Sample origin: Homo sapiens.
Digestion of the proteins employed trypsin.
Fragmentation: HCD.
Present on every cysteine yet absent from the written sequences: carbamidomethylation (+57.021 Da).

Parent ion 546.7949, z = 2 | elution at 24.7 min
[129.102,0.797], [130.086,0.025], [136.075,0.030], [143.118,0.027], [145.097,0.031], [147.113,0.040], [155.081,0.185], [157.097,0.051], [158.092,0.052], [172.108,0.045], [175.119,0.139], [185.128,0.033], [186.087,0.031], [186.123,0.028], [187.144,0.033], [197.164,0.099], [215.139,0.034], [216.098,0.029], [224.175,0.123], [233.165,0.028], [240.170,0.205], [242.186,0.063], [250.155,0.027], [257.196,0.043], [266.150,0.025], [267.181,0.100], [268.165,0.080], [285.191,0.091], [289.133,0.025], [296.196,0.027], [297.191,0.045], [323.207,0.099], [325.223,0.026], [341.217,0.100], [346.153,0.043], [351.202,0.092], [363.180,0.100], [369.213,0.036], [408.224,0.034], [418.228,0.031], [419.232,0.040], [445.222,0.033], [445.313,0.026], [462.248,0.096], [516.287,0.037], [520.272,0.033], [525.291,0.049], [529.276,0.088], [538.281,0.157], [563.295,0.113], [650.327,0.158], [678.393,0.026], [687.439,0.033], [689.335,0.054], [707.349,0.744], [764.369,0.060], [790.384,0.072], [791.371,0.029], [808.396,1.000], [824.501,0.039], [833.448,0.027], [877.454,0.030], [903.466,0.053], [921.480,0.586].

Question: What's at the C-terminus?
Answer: It is arginine (R).

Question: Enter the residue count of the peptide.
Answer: It contains 10 residues.

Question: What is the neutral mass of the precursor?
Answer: From (m/z − 1.00728) × 2 we get 1091.575 Da.

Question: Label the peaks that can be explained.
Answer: 175.119 (y1 +R); 363.180 (y3 +GM); 462.248 (y4 +V); 563.295 (y5 +T); 650.327 (y6 +S); 707.349 (y7 +G); 808.396 (y8 +T); 921.480 (y9 +L); 172.108 (b1 +[Carbamyl]-K); 285.191 (b2 +L); 158.092 (y1-NH3); 289.133 (y2-NH3); 346.153 (y3-NH3); 445.222 (y4-NH3); 689.335 (y7-H2O); 790.384 (y8-H2O); 791.371 (y8-NH3); 903.466 (y9-H2O); 267.181 (b2-H2O); 268.165 (b2-NH3); 369.213 (b3-NH3); 257.196 (a2); 538.281 (precursor-NH3²⁺); 129.102 (internal-VG-CO); 157.097 (internal-VG); 187.144 (internal-LT-CO); 215.139 (internal-LT)

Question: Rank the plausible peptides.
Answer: {"[Carbamyl]-KLTGSTVGMR": 0.99}

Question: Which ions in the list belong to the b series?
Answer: b1 and b2.

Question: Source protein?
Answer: Diphosphomevalonate decarboxylase (MVD, P53602), residues 207 to 216.